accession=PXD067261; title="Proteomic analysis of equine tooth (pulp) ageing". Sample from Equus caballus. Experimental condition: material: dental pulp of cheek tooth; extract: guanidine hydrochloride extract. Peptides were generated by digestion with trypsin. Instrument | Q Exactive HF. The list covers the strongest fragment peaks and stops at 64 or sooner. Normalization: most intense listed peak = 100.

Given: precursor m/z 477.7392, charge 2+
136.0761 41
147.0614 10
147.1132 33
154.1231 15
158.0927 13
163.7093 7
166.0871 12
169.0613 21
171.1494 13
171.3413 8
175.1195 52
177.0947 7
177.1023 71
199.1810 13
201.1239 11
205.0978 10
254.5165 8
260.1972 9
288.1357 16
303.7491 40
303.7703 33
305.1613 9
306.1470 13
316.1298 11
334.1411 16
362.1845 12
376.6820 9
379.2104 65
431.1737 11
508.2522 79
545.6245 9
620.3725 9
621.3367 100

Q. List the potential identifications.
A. (ac)-SGFLEGFR - confident

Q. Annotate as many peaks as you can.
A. {"621.3367": "y5", "508.2522": "y4", "177.1023": "int GF-CO", "379.2104": "y3", "175.1195": "y1", "169.0613": "b2-H2O", "334.1411": "b3", "306.1470": "a3", "158.0927": "y1-NH3", "362.1845": "y3-NH3", "316.1298": "b3-H2O", "205.0978": "int GF", "305.1613": "y2-NH3"}